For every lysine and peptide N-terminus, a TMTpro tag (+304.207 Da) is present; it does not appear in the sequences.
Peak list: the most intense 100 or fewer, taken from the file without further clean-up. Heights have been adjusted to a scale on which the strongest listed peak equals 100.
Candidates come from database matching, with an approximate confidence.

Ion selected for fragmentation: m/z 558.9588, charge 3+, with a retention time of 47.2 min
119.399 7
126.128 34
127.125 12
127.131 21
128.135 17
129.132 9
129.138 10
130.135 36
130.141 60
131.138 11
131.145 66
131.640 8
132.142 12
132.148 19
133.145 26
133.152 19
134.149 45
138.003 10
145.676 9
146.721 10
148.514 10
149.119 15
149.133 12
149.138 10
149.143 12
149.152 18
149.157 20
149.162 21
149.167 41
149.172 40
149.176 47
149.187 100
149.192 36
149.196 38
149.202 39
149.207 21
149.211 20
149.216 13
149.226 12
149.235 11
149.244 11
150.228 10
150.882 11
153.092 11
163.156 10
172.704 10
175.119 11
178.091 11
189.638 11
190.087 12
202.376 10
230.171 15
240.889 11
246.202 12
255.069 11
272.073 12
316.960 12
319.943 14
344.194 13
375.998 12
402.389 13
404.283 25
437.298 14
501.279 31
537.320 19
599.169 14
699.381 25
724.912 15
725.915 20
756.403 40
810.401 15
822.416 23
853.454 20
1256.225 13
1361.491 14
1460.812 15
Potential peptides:
1) VSSEDPGPTPQTR (high)
Mods: only the fixed ones
Molecular formula: C64[13C]7H116N18[15N]2O26
Theoretical neutral mass: 1673.8545 Da
Precursor mass error: +0.0 ppm
Explained intensity: 38%
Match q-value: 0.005
Measured neutral mass: 1673.855 Da
Stretches of unproven order: S2-D5, P8-T9, P10-T12
Peaks accounted for: {"131.145": "tag reporter", "130.141": "tag reporter", "134.149": "tag reporter", "756.403": "y7", "130.135": "tag reporter", "126.128": "tag reporter", "501.279": "y4", "133.145": "tag reporter", "699.381": "y6", "404.283": "b1", "822.416": "b5", "127.131": "tag reporter", "853.454": "y8", "133.152": "tag reporter", "132.148": "tag reporter", "128.135": "tag reporter", "127.125": "tag reporter", "132.142": "tag reporter", "175.119": "y1", "131.138": "tag reporter", "129.138": "tag reporter", "129.132": "tag reporter"}

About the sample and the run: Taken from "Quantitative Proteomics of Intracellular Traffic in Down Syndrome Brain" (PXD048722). Organism(s): Mus musculus. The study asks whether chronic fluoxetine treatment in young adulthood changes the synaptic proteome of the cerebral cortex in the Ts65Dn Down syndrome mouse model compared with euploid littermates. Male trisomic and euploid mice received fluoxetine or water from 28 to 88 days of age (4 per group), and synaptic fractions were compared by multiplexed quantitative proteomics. Sample details: strain: Ts65Dn x B6C3F1 offspring; material: cerebral cortex synaptic fraction; extract: Triton-insoluble synaptic fraction. The protease here was trypsin. For these measurements the instrument was Orbitrap Fusion.